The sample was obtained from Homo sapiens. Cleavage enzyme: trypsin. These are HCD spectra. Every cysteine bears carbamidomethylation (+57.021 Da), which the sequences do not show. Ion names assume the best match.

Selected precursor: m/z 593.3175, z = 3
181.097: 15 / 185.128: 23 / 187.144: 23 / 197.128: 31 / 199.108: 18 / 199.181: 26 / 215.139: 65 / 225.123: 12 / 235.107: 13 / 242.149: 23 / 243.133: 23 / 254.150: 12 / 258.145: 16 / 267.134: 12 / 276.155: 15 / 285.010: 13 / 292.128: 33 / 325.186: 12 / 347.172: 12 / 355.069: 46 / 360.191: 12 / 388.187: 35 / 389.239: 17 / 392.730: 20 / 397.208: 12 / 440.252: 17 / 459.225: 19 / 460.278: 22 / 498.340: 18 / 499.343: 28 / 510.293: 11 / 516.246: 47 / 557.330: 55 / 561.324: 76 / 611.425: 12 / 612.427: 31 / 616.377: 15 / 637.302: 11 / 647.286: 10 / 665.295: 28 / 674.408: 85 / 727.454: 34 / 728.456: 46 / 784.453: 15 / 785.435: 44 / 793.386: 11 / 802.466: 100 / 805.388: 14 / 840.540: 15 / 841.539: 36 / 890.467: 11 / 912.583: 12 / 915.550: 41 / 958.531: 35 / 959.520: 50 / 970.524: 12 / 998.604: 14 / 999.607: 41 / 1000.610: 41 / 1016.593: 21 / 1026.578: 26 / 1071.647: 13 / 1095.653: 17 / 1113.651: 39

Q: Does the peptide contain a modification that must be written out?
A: No modifications to list.

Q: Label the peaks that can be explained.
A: 276.155 (y2 +EK); 389.239 (y3 +L); 460.278 (y4 +A); 561.324 (y5 +T); 674.408 (y6 +I); 802.466 (y7 +Q); 915.550 (y8 +I); 1016.593 (y9 +T); 1113.651 (y10 +P); 557.330 (y10^2+); 243.133 (b2 +EL); 665.295 (b6); 258.145 (y2-H2O); 784.453 (y7-H2O); 785.435 (y7-NH3); 392.730 (y7-H2O^2+); 225.123 (b2-H2O); 388.187 (b3-H2O); 459.225 (b4-H2O); 516.246 (b5-H2O); 647.286 (b6-H2O); 215.139 (a2); 637.302 (a6); 181.097 (int PT-H2O); 185.128 (int AL); 199.108 (int PT); 235.107 (int YA); 242.149 (int IQ); 292.128 (int YAG); 440.252 (int PTIQ)

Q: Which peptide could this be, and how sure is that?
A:
- ELYAGMPTIQITALEK [0.99]

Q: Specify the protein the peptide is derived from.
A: HEAT repeat-containing protein 1 (HEATR1, Q9H583), residues 1094 to 1109.

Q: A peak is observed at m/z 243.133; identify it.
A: m/z 243.133 is b2: the first 2 residues (EL), charge 1+.

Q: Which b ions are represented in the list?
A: b2 and b6.